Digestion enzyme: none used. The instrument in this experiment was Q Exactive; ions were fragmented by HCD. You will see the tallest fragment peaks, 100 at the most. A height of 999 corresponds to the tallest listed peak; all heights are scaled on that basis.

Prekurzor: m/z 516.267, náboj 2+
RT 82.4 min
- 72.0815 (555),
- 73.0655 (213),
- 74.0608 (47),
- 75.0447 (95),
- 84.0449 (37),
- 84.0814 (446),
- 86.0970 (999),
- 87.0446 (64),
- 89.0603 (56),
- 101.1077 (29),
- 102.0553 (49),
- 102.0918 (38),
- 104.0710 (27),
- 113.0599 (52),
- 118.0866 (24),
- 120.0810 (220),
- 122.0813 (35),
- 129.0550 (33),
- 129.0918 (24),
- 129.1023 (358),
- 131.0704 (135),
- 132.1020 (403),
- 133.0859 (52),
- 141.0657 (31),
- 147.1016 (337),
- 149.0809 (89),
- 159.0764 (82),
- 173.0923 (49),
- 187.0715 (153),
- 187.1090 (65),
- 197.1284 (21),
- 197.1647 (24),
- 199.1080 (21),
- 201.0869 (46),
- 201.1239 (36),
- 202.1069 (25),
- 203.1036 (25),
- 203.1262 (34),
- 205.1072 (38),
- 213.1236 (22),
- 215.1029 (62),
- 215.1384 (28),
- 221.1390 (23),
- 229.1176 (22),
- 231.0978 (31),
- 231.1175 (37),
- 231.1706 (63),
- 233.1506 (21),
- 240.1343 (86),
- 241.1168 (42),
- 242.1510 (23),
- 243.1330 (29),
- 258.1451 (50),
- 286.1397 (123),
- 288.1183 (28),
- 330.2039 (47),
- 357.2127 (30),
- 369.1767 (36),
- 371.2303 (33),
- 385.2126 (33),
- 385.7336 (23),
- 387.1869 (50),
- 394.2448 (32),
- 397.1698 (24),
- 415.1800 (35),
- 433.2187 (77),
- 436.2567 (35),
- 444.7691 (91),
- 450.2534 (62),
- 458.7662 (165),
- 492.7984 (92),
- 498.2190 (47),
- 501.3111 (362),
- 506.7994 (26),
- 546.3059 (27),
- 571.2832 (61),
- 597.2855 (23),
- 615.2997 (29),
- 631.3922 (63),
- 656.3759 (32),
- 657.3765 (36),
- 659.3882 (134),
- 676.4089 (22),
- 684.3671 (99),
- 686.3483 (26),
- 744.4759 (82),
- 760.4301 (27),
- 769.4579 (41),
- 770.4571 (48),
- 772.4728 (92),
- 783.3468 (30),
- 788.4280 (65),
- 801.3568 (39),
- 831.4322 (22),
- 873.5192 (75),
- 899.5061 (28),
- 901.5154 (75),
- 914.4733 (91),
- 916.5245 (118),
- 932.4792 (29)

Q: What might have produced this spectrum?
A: GEVTEGLDVL
Confidence: secure

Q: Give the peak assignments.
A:
72.0815  imm V
74.0608  imm T
84.0449  imm E-H2O
86.0970  imm L/I
102.0553  imm E
132.1020  y1
159.0764  a2
187.0715  b2
231.1706  y2
258.1451  a3
286.1397  b3
288.1183  TEG internal
369.1767  b4-H2O
387.1869  b4
415.1800  EGLD internal
498.2190  b5-H2O
783.3468  b8-H2O
801.3568  b8

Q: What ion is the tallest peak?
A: m/z: 86.0970 | Ion: imm L/I | Description: the immonium ion of leucine or isoleucine